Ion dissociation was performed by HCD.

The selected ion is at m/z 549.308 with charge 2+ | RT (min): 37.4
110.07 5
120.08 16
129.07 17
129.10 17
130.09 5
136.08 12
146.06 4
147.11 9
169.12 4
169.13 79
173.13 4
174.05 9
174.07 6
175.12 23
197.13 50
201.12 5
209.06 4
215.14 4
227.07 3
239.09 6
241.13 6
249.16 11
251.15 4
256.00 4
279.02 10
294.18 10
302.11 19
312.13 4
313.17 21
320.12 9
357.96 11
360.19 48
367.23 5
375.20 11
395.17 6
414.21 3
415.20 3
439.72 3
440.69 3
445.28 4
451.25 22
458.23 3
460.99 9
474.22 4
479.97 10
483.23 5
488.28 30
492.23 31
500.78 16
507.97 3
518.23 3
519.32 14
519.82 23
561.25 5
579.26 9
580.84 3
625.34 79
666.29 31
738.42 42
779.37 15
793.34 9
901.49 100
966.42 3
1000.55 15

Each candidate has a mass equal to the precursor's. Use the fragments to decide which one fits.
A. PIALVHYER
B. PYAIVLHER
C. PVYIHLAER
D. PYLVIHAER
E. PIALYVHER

PVYIHLAER, labeled C. Counting the matched b and y ions gives 3 for A, 3 for B, 12 for C, 6 for D and 3 for E.

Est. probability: 99%
Fragment matches: 110.07 = imm. H | 136.08 = imm. Y | 169.13 = a2 | 175.12 = y1 | 197.13 = b2 | 251.15 = internal-IH | 313.17 = y5^2 | 360.19 = b3 | 375.20 = y3 | 414.21 = internal-YIH | 451.25 = y7^2 | 488.28 = y4 | 500.78 = y8^2 | 625.34 = y5 | 738.42 = y6 | 901.49 = y7 | 1000.55 = y8